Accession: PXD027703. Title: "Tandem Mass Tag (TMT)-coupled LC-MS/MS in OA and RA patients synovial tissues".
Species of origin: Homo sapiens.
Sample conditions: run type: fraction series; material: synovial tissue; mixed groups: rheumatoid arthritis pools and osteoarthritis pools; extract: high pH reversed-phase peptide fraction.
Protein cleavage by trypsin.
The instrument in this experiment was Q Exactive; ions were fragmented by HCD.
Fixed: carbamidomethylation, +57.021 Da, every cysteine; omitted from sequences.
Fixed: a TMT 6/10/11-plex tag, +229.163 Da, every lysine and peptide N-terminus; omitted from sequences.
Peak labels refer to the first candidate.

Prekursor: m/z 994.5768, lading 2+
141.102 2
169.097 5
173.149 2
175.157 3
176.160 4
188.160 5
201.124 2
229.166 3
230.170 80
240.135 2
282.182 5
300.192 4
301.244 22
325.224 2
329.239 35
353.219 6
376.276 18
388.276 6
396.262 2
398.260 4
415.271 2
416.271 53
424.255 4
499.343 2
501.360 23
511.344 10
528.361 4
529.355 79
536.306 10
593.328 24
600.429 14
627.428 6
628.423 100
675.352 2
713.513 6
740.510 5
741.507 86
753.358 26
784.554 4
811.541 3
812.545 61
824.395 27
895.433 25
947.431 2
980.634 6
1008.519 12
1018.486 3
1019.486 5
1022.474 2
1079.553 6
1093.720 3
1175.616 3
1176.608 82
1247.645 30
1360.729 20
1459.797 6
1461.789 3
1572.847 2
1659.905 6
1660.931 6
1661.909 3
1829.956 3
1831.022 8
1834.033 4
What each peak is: 376.276 y1; 536.306 y2; 593.328 y3; 753.358 y4; 824.395 y5; 895.433 y6; 1008.519 y7; 1079.553 y8; 1176.608 y9; 1247.645 y10; 1360.729 y11; 1459.797 y12; 1659.905 y14; 329.239 b1; 416.271 b2; 529.355 b3; 628.423 b4; 741.507 b5; 812.545 b6; 980.634 b8; 1093.720 b9; 398.260 b2-H2O; 511.344 b3-H2O; 301.244 a1; 388.276 a2; 501.360 a3; 600.429 a4; 713.513 a5; 784.554 a6; 141.102 int. AP-CO; 169.097 int. AP; 201.124 int. SL; 240.135 int. APA; 282.182 int. LAP; 300.192 int. SLV; 353.219 int. LAPA; 424.255 int. PALAA; 230.170 cleaved tag
Best candidate: VSLVLAPALAACGCK - high, 99%
Precursor error: +1.3 ppm | Cleavages seen: 14 of 14 | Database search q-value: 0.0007 | Source protein: Thymidine phosphorylase (TYMP, P19971) | Position in protein: 125-139 | Taxon: Homo sapiens | Measured neutral mass: 1987.139 Da